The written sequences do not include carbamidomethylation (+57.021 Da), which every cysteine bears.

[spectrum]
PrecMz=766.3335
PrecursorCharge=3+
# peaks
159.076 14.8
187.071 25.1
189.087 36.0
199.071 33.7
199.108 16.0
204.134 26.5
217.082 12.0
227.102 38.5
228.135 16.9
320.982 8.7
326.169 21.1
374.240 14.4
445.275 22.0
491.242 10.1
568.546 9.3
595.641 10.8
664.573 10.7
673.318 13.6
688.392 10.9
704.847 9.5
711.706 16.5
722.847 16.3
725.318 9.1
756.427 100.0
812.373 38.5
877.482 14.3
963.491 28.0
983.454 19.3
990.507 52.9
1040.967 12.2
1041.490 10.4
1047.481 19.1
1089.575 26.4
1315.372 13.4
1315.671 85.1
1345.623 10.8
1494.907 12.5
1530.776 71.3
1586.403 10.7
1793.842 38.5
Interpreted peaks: none
Matches: no reliable match

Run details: The analysed material came from Flavobacterium johnsoniae. The study asks which PorP/SprF-like shuttle proteins recognize Type B C-terminal domains (CTDs) of type IX secretion substrates in Flavobacterium johnsoniae. Strains producing sfGFP fused to various CTDs, or periplasmic sfGFP as a control, were cross-linked and anti-GFP pull-downs were analysed by label-free quantitative proteomics, with three biological replicates each injected three times. Experimental condition: strain: CJ1827 (streptomycin-resistant derivative of ATCC 17061); material: cell lysate; medium: Casitone Yeast Extract (CYE); extract: anti-GFP co-immunoprecipitation after DSSO cross-linking. Enzyme used for proteolysis: trypsin. Analysis was carried out on Q Exactive Plus. Note that fragments of known charge are reported as if singly charged.